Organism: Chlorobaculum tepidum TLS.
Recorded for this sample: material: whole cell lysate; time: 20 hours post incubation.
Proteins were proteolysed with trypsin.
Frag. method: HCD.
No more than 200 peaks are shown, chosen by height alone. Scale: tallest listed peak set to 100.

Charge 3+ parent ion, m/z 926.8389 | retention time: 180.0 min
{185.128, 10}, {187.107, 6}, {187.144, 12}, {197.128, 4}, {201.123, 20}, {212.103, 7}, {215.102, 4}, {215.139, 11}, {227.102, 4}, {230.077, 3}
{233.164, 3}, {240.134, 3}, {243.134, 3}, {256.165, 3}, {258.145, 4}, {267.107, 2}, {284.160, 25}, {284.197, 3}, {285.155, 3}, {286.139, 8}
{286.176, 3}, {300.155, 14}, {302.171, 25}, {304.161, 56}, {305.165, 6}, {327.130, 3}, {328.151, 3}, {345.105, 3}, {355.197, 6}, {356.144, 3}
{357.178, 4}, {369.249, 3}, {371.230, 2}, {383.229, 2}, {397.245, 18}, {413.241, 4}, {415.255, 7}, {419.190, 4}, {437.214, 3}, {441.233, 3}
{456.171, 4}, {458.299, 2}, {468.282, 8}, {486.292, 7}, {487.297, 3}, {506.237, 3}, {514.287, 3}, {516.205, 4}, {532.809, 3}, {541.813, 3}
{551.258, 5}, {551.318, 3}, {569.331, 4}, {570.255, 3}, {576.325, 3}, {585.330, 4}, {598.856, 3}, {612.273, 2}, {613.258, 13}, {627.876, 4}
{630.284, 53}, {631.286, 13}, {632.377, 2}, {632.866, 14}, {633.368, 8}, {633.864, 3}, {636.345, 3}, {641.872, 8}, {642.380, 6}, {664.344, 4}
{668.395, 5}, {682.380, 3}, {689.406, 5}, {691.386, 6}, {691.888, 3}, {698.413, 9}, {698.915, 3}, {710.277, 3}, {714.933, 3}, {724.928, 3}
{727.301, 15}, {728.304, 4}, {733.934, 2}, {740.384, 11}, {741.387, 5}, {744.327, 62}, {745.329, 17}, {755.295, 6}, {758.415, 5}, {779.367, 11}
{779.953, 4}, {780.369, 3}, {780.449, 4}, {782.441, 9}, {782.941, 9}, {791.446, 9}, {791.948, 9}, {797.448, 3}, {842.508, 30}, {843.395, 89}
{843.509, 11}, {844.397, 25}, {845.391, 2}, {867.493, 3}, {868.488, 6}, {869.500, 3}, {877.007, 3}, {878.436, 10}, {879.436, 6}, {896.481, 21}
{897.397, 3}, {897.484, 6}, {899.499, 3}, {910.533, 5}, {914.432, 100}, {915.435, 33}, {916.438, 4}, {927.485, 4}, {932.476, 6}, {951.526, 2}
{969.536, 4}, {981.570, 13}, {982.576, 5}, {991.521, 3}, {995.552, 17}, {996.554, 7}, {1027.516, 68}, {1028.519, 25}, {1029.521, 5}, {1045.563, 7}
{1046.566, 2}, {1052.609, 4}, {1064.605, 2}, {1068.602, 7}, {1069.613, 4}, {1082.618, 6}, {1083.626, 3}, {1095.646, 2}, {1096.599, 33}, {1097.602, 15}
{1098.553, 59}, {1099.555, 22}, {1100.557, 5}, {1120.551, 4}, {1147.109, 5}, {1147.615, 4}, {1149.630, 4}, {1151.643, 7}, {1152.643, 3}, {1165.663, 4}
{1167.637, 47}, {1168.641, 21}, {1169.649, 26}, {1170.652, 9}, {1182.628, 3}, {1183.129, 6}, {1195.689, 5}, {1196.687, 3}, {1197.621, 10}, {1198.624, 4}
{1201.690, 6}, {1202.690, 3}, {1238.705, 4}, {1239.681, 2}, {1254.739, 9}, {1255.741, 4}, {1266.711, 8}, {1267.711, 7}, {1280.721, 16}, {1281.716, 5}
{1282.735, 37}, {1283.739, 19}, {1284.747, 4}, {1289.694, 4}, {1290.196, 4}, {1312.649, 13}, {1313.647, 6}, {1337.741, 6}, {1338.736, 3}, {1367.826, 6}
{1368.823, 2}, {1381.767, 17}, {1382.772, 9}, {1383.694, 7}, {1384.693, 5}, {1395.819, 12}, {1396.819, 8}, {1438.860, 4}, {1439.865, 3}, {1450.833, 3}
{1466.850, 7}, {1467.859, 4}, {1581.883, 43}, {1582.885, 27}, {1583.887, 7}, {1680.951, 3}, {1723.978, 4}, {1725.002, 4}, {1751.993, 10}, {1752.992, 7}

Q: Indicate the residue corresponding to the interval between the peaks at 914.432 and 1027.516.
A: For a gap of 113.084, the match is leucine or isoleucine (L/I), with residue mass 113.084.

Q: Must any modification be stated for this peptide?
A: No, none.

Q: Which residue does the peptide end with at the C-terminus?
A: R, that is, arginine.

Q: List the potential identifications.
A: SITIATVRPETILADVAIAVNPNDER
Confidence: high, 99%

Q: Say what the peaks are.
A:
304.161,y2 +ER
419.190,y3 +D
630.284,y5 +PN
744.327,y6 +N
843.395,y7 +V
914.432,y8 +A
1027.516,y9 +I
1098.553,y10 +A
1197.621,y11 +V
1312.649,y12 +D
1383.694,y13 +A
1147.109,y21 2+
1182.628,y22 2+ +A
1289.694,y24 2+ +TI
201.123,b2 +SI
302.171,b3 +T
415.255,b4 +I
486.292,b5 +A
842.508,b8 +TVR
1068.602,b10 +PE
1169.649,b11 +T
585.330,b11 2+
1282.735,b12 +I
641.872,b12 2+
1395.819,b13 +L
698.413,b13 2+
1466.850,b14 +A
733.934,b14 2+
1581.883,b15 +D
791.446,b15 2+
1680.951,b16 +V
1751.993,b17 +A
516.205,y4-NH3
612.273,y5-H2O
613.258,y5-NH3
727.301,y6-NH3
284.160,b3-H2O
397.245,b4-H2O
468.282,b5-H2O
569.331,b6-H2O
668.395,b7-H2O
413.241,b8-NH3 2+
1151.643,b11-H2O
576.325,b11-H2O 2+
632.866,b12-H2O 2+
689.406,b13-H2O 2+
724.928,b14-H2O 2+
782.441,b15-H2O 2+
867.493,b17-H2O 2+
458.299,a5
1254.739,a12
1367.826,a13
1438.860,a14
185.128,internal-IA
187.107,internal-DV-CO
187.144,internal-IT-CO
197.128,internal-IT-H2O
212.103,internal-NP
215.102,internal-DV
215.139,internal-IT
227.102,internal-PE
230.077,internal-ND
256.165,internal-AIA
284.197,internal-VAI
285.155,internal-AVN
286.139,internal-ADV
286.176,internal-TIA
300.155,internal-LAD
327.130,internal-PND
328.151,internal-PET
357.178,internal-ADVA
441.233,internal-PETI
456.171,internal-PNDE
305.165,y2 M+1
487.297,b5 M+1
631.286,y5 M+1
633.368,b12-H2O 2+ M+1
698.915,b13 2+ M+1
728.304,y6-NH3 M+1
745.329,y6 M+1
782.941,b15-H2O 2+ M+1
791.948,b15 2+ M+1
843.509,b8 M+1
844.397,y7 M+1
915.435,y8 M+1
916.438,y8 M+2
1028.519,y9 M+1
1029.521,y9 M+2
1069.613,b10 M+1
1099.555,y10 M+1
1100.557,y10 M+2
1147.615,y21 2+ M+1
1152.643,b11-H2O M+1
1170.652,b11 M+1
1183.129,y22 2+ M+1
1198.624,y11 M+1
1255.741,a12 M+1
1283.739,b12 M+1
1284.747,b12 M+2
1290.196,y24 2+ M+1
1313.647,y12 M+1
1368.823,a13 M+1
1384.693,y13 M+1
1396.819,b13 M+1
1439.865,a14 M+1
1467.859,b14 M+1
1582.885,b15 M+1
1583.887,b15 M+2
1752.992,b17 M+1

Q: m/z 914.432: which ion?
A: For m/z 914.432, the assignment is y8: the last 8 residues (AVNPNDER), charge 1+.

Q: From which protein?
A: Valine--tRNA ligase (valS, Q8KC74), residues 223 to 248.

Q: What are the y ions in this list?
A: y2, y3, y5, y6, y7, y8, y9, y10, y11, y12, y13, y21, y22 and y24.

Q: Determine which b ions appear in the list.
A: b2, b3, b4, b5, b8, b10, b11, b12, b13, b14, b15, b16 and b17.